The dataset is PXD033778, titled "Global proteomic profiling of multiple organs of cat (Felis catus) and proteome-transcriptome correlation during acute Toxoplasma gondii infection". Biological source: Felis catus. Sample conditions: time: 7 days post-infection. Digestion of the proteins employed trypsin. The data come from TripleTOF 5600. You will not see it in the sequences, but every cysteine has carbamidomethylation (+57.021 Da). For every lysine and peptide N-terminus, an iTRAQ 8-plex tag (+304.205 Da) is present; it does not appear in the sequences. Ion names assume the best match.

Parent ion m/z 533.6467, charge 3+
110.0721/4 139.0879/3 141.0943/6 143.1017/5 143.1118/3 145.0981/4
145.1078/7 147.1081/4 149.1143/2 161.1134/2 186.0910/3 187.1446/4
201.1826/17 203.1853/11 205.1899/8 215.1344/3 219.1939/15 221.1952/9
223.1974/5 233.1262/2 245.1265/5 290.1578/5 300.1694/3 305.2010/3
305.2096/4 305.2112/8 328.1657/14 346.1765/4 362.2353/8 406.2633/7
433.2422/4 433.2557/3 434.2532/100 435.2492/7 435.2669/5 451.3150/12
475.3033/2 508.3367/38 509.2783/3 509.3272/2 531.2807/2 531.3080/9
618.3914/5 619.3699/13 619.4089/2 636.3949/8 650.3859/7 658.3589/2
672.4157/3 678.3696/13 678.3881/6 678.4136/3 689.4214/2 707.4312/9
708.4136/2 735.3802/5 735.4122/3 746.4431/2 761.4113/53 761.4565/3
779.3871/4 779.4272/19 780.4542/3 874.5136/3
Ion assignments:
ion	m/z
y1 +K	451.3150
y2 +G	508.3367
y3 +Q	636.3949
y4 +A	707.4312
b1 +E	434.2532
b2 +P	531.3080
b3 +F	678.3696
b4 +T	779.4272
y3-NH3	619.3699
y4-H2O	689.4214
b4-H2O	761.4113
int PF	245.1265
int PFT-H2O	328.1657
int PFT	346.1765
int FTIA	433.2422
whole tag	305.2112
Best match: EPFTIAQGK (confidence 0.99)
Monoisotopic mass: 1597.9289 Da | Error: -6.6 ppm | Intensity explained: 58% | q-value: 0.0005 | Protein: DEK-C domain-containing protein (DEK, A0ABI7Z891) | Location: 78-86 | Protein's organism: Felis catus